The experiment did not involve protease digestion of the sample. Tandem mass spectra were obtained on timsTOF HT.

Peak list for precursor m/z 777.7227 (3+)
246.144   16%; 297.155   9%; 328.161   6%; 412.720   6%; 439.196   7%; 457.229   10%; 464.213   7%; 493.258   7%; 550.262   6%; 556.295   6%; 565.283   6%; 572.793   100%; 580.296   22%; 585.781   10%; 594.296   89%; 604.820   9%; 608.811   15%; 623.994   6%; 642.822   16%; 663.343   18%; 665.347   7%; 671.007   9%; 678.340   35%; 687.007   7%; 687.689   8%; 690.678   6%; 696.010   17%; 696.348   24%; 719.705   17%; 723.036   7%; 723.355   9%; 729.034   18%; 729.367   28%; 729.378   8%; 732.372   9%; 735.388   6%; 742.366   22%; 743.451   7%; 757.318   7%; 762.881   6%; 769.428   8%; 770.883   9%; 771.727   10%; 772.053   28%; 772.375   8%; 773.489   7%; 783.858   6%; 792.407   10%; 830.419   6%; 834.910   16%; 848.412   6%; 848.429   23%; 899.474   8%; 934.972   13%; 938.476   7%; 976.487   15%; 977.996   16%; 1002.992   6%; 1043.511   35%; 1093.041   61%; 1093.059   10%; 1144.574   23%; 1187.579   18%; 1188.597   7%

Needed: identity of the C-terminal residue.
Glutamine (Q).

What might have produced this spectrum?
AAANQGKKSEMAPAQGQKASMVQ
Certainty: confident

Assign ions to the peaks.
246.144 -> y2, 297.155 -> PAQ internal, 328.161 -> b4, 439.196 -> b5-NH3, 464.213 -> y4, 493.258 -> b10++, 550.262 -> b11-NH3++, 572.793 -> y11++, 585.781 -> b12-NH3++, 594.296 -> b12++, 642.822 -> b13++, 663.343 -> y6, 678.340 -> b14++, 742.366 -> b15++, 769.428 -> b8, 770.883 -> b16++, 771.727 -> prec-H2O+++, 772.053 -> prec-NH3+++, 830.419 -> y8-H2O, 834.910 -> b17++, 848.429 -> y8, 938.476 -> y18++, 976.487 -> y9, 977.996 -> b20++, 1043.511 -> b21++, 1093.041 -> b22++, 1144.574 -> y11, 1187.579 -> b12

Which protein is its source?
Ribosome-binding protein 1 (Rrbp1, Q99PL5), residues 795 to 817.

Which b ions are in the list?
b4, b8, b10, b12, b13, b14, b15, b16, b17, b20, b21 and b22.